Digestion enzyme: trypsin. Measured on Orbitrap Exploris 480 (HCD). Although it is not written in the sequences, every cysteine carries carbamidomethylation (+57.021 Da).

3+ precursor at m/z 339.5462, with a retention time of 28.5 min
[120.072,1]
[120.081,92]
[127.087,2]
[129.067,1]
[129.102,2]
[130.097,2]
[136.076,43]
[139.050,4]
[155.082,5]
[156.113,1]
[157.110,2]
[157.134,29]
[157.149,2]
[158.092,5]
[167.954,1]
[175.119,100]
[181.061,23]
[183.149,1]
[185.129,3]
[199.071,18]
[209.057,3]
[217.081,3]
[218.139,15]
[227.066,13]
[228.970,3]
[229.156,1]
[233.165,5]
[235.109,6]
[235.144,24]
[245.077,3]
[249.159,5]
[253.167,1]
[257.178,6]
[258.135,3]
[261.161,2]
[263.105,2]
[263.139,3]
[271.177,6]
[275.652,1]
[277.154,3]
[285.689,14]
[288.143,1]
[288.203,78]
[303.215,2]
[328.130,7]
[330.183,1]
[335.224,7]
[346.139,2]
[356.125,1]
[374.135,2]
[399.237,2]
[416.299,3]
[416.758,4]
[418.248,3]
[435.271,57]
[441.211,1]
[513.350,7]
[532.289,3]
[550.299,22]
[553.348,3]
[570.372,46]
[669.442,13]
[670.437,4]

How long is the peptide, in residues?
9 amino acid residues.

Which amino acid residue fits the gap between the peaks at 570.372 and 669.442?
The residue mass of valine (V) is 99.068, which matches the gap of 99.070.

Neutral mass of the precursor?
Subtract 1.00728 from the m/z and multiply the result by 3: 1015.617 Da.

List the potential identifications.
1) ALYVGPLKR	99%

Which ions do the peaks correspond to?
136.076 (imm(Y)); 157.110 (y1-H2O); 157.134 (a2); 158.092 (y1-NH3); 175.119 (y1); 185.129 (b2); 257.178 (y4²⁺); 285.689 (y5²⁺); 303.215 (y2); 330.183 (b3-H2O); 335.224 (y6²⁺); 416.299 (y3); 416.758 (y7²⁺); 513.350 (y4); 553.348 (y5-NH3); 570.372 (y5); 669.442 (y6)

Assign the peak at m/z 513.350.
The ion observed at m/z 513.350 is y4. It represents the last 4 residues (PLKR), charge 1+.

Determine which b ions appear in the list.
b2.

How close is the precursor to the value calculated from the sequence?
m/z (calc) = 339.5466; error = -1.1 ppm.

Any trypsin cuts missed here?
Count: 1. Location: after K8.